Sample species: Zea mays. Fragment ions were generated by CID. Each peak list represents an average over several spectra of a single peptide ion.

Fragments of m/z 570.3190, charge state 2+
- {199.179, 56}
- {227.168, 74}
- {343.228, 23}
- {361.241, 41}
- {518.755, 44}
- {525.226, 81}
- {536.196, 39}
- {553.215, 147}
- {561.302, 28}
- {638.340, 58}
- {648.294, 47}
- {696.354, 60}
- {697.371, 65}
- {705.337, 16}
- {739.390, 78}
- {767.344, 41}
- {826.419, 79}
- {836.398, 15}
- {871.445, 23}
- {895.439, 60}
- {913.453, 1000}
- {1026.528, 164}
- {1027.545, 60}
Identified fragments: {"a2": 199.179, "b2": 227.168, "y3-H2O": 343.228, "y3": 361.241, "p-H2O^2": 561.302, "y5": 638.340, "y6": 739.390, "y7": 826.419, "y8-H2O": 895.439, "y8": 913.453, "y9": 1026.528, "y9 iso1": 1027.545}
Top hit: LLSSTNYITK 99%
Mods: none | Share of listed intensity explained: 75%